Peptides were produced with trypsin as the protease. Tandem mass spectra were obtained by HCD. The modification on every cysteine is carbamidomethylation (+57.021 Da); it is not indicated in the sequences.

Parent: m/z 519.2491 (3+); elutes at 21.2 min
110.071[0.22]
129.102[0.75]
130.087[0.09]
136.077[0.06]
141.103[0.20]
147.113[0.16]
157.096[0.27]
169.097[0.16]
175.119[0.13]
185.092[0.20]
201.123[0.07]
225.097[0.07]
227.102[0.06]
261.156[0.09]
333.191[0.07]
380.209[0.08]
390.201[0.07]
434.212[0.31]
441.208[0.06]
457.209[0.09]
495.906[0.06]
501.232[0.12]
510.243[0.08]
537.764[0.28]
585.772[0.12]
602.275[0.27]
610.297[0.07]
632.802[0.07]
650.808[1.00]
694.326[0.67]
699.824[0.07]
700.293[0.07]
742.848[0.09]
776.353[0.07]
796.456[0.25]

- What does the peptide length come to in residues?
  Number of residues: 14.

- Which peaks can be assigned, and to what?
  175.119 → y(1)
380.209 → y(6)++
537.764 → y(9)++
602.275 → y(10)++
650.808 → y(11)++
434.212 → y(11)+++
694.326 → y(12)++
742.848 → y(13)++
169.097 → b(2)
141.103 → a(2)
157.096 → int PS-CO
185.092 → int PS
227.102 → int PE

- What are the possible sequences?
  APSPEAEDEEVARR [0.99]